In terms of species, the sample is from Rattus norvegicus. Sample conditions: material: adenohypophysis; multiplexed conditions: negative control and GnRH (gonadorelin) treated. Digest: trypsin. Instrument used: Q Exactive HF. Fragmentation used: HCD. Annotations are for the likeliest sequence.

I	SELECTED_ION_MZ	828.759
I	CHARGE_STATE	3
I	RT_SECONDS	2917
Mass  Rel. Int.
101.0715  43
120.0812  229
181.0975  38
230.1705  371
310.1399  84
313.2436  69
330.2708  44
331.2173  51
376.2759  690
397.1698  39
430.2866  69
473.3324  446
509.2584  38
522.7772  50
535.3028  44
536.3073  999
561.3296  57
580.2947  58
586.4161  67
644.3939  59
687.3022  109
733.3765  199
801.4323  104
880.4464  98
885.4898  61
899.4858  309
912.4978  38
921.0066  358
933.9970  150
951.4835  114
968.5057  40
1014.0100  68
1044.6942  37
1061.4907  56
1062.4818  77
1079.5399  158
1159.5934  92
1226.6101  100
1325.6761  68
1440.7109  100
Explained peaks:
| m/z | ion |
|---|---|
| 376.2759 | y1 |
| 536.3073 | y2 |
| 687.3022 | y3 |
| 1159.5934 | y5 |
| 580.2947 | y5²⁺ |
| 331.2173 | b1 |
| 430.2866 | b2 |
| 561.3296 | b3 |
| 733.3765 | b5 |
| 880.4464 | b6 |
| 951.4835 | b7 |
| 1079.5399 | b8 |
| 1226.6101 | b9 |
| 1325.6761 | b10 |
| 1440.7109 | b11 |
| 899.4858 | b12²⁺ |
| 509.2584 | int. K[TMT6plex]C[Trioxidation] |
| 101.0715 | immonium Q |
| 120.0812 | immonium F |
| 230.1705 | tag ion |
Peptide call: [TMT6plex]-TVMGDFAQFVDK[TMT6plex]C[Trioxidation]C[Carbamidomethyl]K[TMT6plex], probable
PTMs: a TMT 6/10/11-plex tag on the N-terminus, a TMT 6/10/11-plex tag on K12, trioxidation on C13, carbamidomethylation on C14 and a TMT 6/10/11-plex tag on K15; Molecular formula: C99[13C]12H177N22[15N]3O32S3; Explained intensity: 67%; Bonds covered: 13 of 14; Source protein: Albumin (Alb, P02770); Position in protein: 570-584; Order not shown by the fragments: G4-D5